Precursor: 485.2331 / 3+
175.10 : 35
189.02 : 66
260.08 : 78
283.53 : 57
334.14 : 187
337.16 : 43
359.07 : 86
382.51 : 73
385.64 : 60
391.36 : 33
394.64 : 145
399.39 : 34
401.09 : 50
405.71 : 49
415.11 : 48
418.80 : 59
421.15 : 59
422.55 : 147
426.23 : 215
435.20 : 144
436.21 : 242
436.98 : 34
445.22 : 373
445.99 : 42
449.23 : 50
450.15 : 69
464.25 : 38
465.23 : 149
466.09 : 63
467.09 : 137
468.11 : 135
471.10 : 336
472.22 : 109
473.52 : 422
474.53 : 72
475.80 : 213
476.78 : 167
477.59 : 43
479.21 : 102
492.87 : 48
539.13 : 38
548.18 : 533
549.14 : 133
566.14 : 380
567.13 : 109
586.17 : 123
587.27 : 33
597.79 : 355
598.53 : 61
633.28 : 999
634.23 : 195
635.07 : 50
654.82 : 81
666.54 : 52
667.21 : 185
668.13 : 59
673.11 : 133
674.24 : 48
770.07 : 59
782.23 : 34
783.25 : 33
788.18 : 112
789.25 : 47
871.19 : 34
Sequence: GMAVEDPSANHGLR (confidence 90%)
Modifications: none
Chemical formula: C59H96N20O21S
Theoretical neutral mass: 1452.6780 Da
Matched intensity: 39%
Protein: Lipoxygenase (KP509_04G085100, A0A8T2UYV8)
Location: 694-707
Precursor neutral mass: 1452.677 Da
Residues whose order the peaks leave open: G1-M2, E5-D6, P7-S8, A9-L13
Matched peaks:
175.10 y1
189.02 b2
260.08 b3
334.14 y6(2+)
359.07 b4
394.64 b8(2+)
426.23 y8(2+)
464.25 y4-H2O
465.23 y4-NH3
466.09 y4-NH3 iso1
479.21 precursor-H2O(3+)
548.18 y10(2+)
597.79 y11(2+)
633.28 y12(2+)
667.21 y6
668.13 y6 iso1

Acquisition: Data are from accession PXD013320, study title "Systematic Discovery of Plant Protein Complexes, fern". Sample organism: Ceratopteris richardii. Digested with trypsin. Recorded on Orbitrap Fusion. The fragment scans are low resolution (about ±0.5 m/z).